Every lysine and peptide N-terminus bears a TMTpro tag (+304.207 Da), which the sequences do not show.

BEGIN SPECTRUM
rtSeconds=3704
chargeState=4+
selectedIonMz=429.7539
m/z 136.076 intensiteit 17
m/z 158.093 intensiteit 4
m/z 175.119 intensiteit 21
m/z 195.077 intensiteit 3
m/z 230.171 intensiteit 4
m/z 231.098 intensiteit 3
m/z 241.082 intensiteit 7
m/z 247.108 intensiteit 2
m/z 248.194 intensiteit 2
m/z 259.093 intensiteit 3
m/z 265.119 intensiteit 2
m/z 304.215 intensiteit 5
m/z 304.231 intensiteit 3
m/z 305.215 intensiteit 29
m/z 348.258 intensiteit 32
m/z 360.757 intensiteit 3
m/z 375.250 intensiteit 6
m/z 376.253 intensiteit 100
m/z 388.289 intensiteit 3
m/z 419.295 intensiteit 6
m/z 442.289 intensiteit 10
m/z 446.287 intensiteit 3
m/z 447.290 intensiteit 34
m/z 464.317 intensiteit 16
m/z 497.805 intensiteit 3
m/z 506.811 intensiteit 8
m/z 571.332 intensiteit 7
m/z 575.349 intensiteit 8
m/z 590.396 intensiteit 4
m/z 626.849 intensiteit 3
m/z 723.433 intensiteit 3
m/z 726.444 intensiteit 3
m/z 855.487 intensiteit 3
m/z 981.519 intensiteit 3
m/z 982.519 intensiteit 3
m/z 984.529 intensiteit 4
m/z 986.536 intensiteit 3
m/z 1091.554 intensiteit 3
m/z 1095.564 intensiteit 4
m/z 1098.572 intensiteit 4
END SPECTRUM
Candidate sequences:
* AAQEEYIKR (99%)
PTMs: only the fixed ones
Mass error: +0.1 ppm
Explained intensity: 80%
Backbone bonds with an ion: 8 of 8
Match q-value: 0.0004
Peak annotations: {"y1": 175.119, "y2++": 304.215, "y3++": 360.757, "y4++": 442.289, "y5++": 506.811, "y6++": 571.332, "b1": 376.253, "b2": 447.290, "b3": 575.349, "y1-NH3": 158.093, "y2-NH3": 590.396, "y5-H2O++": 497.805, "y7-NH3++": 626.849, "a1": 348.258, "a2": 419.295, "int EE-CO": 231.098, "int EE-H2O": 241.082, "int EE": 259.093, "imm. Y": 136.076, "cleaved tag": 305.215}

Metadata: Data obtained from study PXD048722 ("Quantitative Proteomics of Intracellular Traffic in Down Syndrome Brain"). Species sampled: Mus musculus. Digestion enzyme: trypsin. Instrument for these spectra: Orbitrap Fusion.